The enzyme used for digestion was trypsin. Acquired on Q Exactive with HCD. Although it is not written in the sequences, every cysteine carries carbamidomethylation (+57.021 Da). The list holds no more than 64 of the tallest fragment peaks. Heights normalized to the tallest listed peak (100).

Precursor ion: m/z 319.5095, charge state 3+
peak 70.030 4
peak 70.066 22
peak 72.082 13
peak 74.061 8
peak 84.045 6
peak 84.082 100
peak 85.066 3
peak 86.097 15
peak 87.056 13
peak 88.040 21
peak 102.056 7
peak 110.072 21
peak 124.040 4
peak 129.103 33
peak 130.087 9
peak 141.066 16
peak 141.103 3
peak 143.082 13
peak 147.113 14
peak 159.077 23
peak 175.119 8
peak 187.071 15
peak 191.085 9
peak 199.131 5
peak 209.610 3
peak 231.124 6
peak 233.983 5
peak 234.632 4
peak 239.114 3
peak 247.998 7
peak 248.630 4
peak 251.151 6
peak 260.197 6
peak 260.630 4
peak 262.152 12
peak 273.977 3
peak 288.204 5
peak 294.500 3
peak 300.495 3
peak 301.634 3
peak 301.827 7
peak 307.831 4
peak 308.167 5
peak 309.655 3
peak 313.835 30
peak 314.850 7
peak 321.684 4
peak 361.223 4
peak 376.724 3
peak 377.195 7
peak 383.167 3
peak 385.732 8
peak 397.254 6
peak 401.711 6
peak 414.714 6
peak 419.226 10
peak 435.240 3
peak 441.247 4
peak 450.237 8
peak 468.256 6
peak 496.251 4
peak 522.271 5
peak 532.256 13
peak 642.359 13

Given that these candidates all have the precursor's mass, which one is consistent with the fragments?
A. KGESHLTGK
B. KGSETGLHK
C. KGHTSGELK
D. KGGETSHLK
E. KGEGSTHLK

(E)
Matched b and y ions stand at 6 for A, 5 for B, 4 for C, 6 for D and 8 for E.

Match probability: 99%
Marked peaks: 84.082 (Imm-K-NH3), 129.103 (y1-H2O), 313.835 (precursor-NH3^3+), 110.072 (Imm-H), 86.097 (Imm-L/I), 147.113 (y1), 642.359 (y6), 130.087 (y1-NH3), 74.061 (y1^2+), 102.056 (Imm-E), 377.195 (y7-H2O^2+), 84.045 (Imm-E-H2O), 397.254 (y3), 414.714 (y8^2+), 260.197 (y2), 199.131 (y3^2+), 321.684 (y6^2+), 383.167 (int. GSTH)